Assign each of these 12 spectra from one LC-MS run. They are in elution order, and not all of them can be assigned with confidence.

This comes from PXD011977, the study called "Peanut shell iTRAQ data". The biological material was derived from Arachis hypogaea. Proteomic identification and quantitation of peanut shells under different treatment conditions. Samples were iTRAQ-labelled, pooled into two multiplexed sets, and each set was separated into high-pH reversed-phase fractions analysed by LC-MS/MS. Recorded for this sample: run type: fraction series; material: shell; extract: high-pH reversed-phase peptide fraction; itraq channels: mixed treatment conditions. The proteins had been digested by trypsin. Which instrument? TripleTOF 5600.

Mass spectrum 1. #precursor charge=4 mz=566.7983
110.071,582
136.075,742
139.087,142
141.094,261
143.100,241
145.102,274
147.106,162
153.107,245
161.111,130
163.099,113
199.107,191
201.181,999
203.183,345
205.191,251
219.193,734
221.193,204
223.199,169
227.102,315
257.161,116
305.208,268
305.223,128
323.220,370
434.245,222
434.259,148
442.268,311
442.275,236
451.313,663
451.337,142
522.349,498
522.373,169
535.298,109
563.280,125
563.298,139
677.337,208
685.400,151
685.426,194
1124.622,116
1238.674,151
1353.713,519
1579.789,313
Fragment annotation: 451.31 [y1 +K(+304.21)], 522.35 [y2 +A], 685.43 [y3 +Y], 434.26 [b1 +(+304.21)-E], 563.30 [b2 +E], 1124.62 [b4 +EK(+304.21)], 1238.67 [b5 +N], 1353.71 [b6 +D], 677.34 [b6^2], 1579.79 [b8 +PE], 535.30 [a2], 136.08 [imm Y], 305.21 [whole tag]
Putative peptide: (+304.21)-EEEK(+304.21)NDPEYAK(+304.21) - firm
Calculated mass: 2263.2100 Da; Share of listed intensity explained: 36%; Observed mass: 2263.164 Da

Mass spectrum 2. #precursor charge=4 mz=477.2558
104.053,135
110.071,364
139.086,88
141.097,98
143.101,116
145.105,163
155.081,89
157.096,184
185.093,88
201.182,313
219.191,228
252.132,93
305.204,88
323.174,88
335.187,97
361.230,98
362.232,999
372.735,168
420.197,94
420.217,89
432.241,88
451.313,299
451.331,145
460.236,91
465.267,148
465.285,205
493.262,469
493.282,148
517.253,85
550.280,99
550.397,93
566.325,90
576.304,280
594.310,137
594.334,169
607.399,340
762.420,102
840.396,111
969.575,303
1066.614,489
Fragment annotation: 451.31 [y1 +K(+304.21)], 550.40 [y2 +V], 607.40 [y3 +G], 372.74 [y4^2 +H], 969.58 [y7 +PGA], 1066.61 [y8 +P], 362.23 [b1 +(+304.21)-G], 493.28 [b2 +M], 594.33 [b3 +T], 840.40 [b5 +MD], 576.30 [b3-18], 465.29 [a2], 566.33 [a3], 155.08 [int. PG], 157.10 [int. GV], 252.13 [int. PPG], 323.17 [int. PPGA], 420.20 [int. PGAHG], 460.24 [int. PPGAH], 517.25 [int. PPGAHG], 104.05 [imm M], 110.07 [imm H]
Putative peptide: (+304.21)-GMTMDPPGAHGVK(+304.21) - firm
Calculated mass: 1905.0062 Da; Share of listed intensity explained: 65%; Observed mass: 1904.994 Da

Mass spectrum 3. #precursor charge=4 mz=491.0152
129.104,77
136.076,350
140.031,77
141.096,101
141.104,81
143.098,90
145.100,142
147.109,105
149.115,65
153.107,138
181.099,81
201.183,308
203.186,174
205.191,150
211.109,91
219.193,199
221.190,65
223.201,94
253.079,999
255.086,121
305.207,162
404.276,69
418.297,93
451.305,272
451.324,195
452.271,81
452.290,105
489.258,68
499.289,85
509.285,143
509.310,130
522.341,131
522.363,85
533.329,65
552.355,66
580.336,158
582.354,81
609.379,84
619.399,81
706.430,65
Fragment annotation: 451.32 [y1 +K(+304.21)], 522.36 [y2 +A], 609.38 [y3 +S], 305.21 [y3^2], 706.43 [y4 +P], 452.29 [b1 +(+304.21)-F], 509.31 [b2 +G], 580.34 [b3 +A], 552.36 [a3], 136.08 [imm Y]
Putative peptide: (+304.21)-FGAPTAYDQPSAK(+304.21) - firm
Calculated mass: 1960.0516 Da; Share of listed intensity explained: 24%; Observed mass: 1960.032 Da

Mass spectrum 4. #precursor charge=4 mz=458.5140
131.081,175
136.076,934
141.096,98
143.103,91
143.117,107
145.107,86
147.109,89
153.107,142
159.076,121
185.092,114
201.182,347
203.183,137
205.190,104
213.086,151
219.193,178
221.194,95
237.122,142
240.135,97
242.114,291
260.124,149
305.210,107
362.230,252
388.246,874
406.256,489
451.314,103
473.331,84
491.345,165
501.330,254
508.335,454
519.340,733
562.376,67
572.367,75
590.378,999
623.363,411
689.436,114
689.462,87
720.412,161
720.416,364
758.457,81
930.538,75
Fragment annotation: 451.31 [y1 +K(+304.21)], 508.34 [y2 +G], 623.36 [y3 +D], 720.42 [y4 +P], 406.26 [b1 +(+304.21)-T], 519.34 [b2 +L], 590.38 [b3 +A], 689.44 [b4 +V], 501.33 [b2-18], 572.37 [b3-18], 758.46 [b5-18], 930.54 [b7-18], 491.35 [a2], 562.38 [a3], 131.08 [int. SA-28], 159.08 [int. SA], 185.09 [int. PD-28], 213.09 [int. PD], 242.11 [int. SAT-18], 260.12 [int. SAT], 136.08 [imm Y], 305.21 [whole tag]
Putative peptide: (+304.21)-TLAVSATYPDGK(+304.21) - firm
Calculated mass: 1830.0348 Da; Share of listed intensity explained: 67%; Organism: Arachis hypogaea; Observed mass: 1830.027 Da

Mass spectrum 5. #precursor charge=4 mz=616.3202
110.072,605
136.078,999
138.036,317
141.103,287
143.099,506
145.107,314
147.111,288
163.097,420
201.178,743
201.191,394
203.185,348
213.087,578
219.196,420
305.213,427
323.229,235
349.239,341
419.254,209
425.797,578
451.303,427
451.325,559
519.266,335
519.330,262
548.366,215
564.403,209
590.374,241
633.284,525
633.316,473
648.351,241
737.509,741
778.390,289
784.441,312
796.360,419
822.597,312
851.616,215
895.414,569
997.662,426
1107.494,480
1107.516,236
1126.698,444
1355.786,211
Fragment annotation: 519.27 [y4], 633.28 [y5 +N], 796.36 [y6 +Y], 895.41 [y7 +V], 1107.52 [y9 +PD], 737.51 [b1 +(+304.21)-K(+304.21)], 425.80 [b2^2 +I], 997.66 [b3 +F], 1126.70 [b4 +E], 1355.79 [b6 +TQ], 784.44 [b8^2 +PD], 822.60 [a2], 136.08 [imm Y], 305.21 [whole tag]
Putative peptide: (+304.21)-K(+304.21)IFETQPDVYNNTER - firm
Calculated mass: 2461.3063 Da; Share of listed intensity explained: 40%; Observed mass: 2461.252 Da

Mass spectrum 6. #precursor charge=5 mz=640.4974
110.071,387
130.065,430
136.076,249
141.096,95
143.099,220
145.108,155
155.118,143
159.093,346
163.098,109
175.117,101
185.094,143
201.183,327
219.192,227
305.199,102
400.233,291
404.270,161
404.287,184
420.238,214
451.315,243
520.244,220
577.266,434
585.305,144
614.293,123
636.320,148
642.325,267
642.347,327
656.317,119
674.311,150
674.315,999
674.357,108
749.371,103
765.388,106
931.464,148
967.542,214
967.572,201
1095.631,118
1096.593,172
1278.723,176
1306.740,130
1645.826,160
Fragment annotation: 175.12 [y1 +R], 520.24 [y6], 577.27 [y7 +G], 674.32 [y8 +P], 420.24 [b1 +(+304.21)-D], 967.57 [b3 +K(+304.21)D], 1096.59 [b4 +E], 1306.74 [b6 +PL], 1645.83 [b9 +HSD], 656.32 [y8-18], 110.07 [imm H], 159.09 [imm W]
Putative peptide: (+304.21)-DK(+304.21)DEPLHSDMQWTTMTPGSGGGSR - good
Calculated mass: 3197.5331 Da; Share of listed intensity explained: 40%; Observed mass: 3197.451 Da

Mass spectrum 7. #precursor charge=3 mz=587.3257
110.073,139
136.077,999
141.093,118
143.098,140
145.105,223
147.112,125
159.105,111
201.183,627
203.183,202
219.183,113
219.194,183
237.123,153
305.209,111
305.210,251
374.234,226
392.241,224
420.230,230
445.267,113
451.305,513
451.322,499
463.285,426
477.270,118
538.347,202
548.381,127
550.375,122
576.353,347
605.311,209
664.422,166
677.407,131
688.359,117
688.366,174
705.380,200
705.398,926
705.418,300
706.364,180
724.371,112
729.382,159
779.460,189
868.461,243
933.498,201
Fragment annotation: 451.32 [y1 +K(+304.21)], 550.38 [y2 +V], 664.42 [y3 +N], 779.46 [y4 +D], 392.24 [b1 +(+304.21)-S], 463.29 [b2 +A], 576.35 [b3 +L], 705.42 [b4 +E], 868.46 [b5 +Y], 445.27 [b2-18], 548.38 [a3], 677.41 [a4], 136.08 [imm Y], 305.21 [whole tag]
Putative peptide: (+304.21)-SALEYIDNVK(+304.21) - firm
Calculated mass: 1758.9977 Da; Share of listed intensity explained: 42%; Organism: Arachis hypogaea; Observed mass: 1758.955 Da

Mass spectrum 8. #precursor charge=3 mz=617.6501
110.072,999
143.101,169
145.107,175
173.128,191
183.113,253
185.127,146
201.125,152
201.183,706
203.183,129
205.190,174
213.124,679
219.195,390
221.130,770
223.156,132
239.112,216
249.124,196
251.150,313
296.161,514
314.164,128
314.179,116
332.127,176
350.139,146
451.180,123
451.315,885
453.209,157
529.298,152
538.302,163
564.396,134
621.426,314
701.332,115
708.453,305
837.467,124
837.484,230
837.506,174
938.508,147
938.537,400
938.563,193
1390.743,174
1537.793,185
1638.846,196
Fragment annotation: 451.32 [y1 +K(+304.21)], 564.40 [y2 +L], 621.43 [y3 +G], 708.45 [y4 +S], 837.51 [y5 +E], 938.54 [y6 +T], 538.30 [y7^2 +H], 1390.74 [y10 +SDL], 1537.79 [y11 +F], 1638.85 [y12 +T], 213.12 [b2 +(+42.01)-AV], 314.16 [b3 +T], 529.30 [y7-18^2], 296.16 [b3-18], 185.13 [a2], 173.13 [int. VT-28], 183.11 [int. VT-18], 201.13 [int. VT], 221.13 [int. TF-28], 223.16 [int. LH-28], 239.11 [int. HT], 249.12 [int. TF], 251.15 [int. LH], 451.18 [int. TFSD], 453.21 [int. SDLH], 110.07 [imm H]
Putative peptide: (+42.01)-AVTFSDLHTESGLK(+304.21) - firm
Calculated mass: 1849.9728 Da; Share of listed intensity explained: 73%; Organism: Arachis hypogaea; Observed mass: 1849.928 Da

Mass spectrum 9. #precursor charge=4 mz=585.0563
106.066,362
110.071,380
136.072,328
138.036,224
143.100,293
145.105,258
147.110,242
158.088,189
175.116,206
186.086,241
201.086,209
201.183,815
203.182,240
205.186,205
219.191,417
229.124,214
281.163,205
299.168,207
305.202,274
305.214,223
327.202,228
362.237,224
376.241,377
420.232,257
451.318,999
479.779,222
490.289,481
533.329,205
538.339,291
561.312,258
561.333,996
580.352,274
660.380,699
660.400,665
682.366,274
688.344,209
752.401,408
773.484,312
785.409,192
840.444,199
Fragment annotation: 451.32 [y1 +K(+304.21)], 580.35 [y2 +E], 752.40 [y4 +GD], 376.24 [b1 +(+304.21)-A], 490.29 [b2 +N], 561.33 [b3 +A], 660.40 [b4 +V], 773.48 [b5 +L], 533.33 [a3], 299.17 [int. LNA], 327.20 [int. VLN], 305.21 [whole tag]
Putative peptide: (+304.21)-ANAVLNALAEGQEGDEK(+304.21) - firm
Calculated mass: 2336.2433 Da; Share of listed intensity explained: 40%; Organism: Arachis hypogaea; Observed mass: 2336.196 Da

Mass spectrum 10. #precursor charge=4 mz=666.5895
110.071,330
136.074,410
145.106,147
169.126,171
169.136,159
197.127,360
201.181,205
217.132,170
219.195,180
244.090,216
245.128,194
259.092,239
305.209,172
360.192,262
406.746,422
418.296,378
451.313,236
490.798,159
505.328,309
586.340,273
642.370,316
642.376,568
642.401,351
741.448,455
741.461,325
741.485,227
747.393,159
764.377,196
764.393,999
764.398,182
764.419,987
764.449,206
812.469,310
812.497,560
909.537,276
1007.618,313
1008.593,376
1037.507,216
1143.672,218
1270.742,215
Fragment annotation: 764.42 [y6], 1037.51 [y9 +GSE], 418.30 [b1 +(+304.21)-L], 505.33 [b2 +S], 642.38 [b3 +H], 741.46 [b4 +V], 812.50 [b5 +A], 406.75 [b5^2], 909.54 [b6 +P], 1008.59 [b7 +V], 586.34 [b8^2 +Y], 1270.74 [b9 +V], 747.39 [y6-17], 169.14 [int. PV-28], 197.13 [int. PV], 217.13 [int. PF-28], 244.09 [int. NE], 245.13 [int. PF], 360.19 [int. PVY], 110.07 [imm H], 136.07 [imm Y], 305.21 [whole tag]
Putative peptide: (+304.21)-LSHVAPVYVINEGSEPPFFTR - firm
Calculated mass: 2662.4062 Da; Share of listed intensity explained: 59%; Organism: Arachis hypogaea; Observed mass: 2662.329 Da

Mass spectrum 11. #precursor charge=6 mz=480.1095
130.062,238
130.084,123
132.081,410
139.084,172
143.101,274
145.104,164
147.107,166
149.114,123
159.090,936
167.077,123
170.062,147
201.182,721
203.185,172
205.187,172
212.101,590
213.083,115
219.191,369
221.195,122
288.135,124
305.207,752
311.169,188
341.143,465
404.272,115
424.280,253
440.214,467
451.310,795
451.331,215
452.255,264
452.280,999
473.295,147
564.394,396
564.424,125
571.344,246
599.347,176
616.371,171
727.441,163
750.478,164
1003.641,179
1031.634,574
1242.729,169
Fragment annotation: 451.31 [y1 +K(+304.21)], 564.39 [y2 +L], 750.48 [y3 +W], 452.28 [b1 +(+304.21)-F], 599.35 [b2 +F], 1031.63 [b3 +K(+304.21)], 1242.73 [b5 +PN], 424.28 [a1], 571.34 [a2], 1003.64 [a3], 212.10 [int. PN], 213.08 [int. PD], 288.14 [int. TW], 311.17 [int. PNV], 341.14 [int. PDQ], 440.21 [int. PNVE], 159.09 [imm W], 305.21 [whole tag]
Putative peptide: (+304.21)-FFK(+304.21)PNVEPDQLTTWLK(+304.21) - good
Calculated mass: 2874.6412 Da; Share of listed intensity explained: 62%; Organism: Arachis hypogaea; Observed mass: 2874.613 Da

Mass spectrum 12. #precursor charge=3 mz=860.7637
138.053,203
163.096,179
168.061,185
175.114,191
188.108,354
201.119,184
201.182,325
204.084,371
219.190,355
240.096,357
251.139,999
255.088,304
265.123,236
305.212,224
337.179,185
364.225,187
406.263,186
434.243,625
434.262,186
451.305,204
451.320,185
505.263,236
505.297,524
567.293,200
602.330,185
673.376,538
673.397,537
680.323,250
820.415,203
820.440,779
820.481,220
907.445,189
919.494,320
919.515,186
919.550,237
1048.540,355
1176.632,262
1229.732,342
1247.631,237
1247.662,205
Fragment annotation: 451.32 [y1 +K(+304.21)], 434.26 [b1 +(+304.21)-E], 680.32 [b3 +DM], 907.45 [b5 +LN], 406.26 [a1], 305.21 [whole tag]
Putative peptide: (+304.21)-EDMLNQLYSSISAQSSAK(+304.21) - tentative
Observed mass: 2579.269 Da